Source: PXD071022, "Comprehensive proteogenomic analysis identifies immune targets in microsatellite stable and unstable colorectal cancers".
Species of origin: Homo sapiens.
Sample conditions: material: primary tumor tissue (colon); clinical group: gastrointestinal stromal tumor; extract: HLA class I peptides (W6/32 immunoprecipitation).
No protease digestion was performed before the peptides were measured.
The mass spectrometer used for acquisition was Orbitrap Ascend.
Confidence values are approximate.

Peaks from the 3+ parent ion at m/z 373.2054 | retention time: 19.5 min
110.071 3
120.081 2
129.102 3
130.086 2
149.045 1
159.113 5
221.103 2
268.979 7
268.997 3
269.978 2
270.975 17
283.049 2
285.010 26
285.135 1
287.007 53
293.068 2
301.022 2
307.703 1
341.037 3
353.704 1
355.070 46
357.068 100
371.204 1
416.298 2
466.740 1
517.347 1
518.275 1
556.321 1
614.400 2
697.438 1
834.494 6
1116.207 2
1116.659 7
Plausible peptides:
1. KTQEIFHSK	90%
PTMs: none | Molecular formula: C50H80N14O15 | Monoisotopic mass: 1116.5928 Da | Intensity explained: 4% | Cleavages seen: 2 of 8 | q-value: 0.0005 | Protein: Retinoic acid-induced protein 1 (RAI1, Q7Z5J4) | Location: 1151-1159 | Order taken from the database: K1-I5, H7-K9
Annotation:
  110.07 Imm-H
  120.08 Imm-F
  129.10 y1-H2O
  130.09 y1-NH3
  371.20 y3
  518.28 y4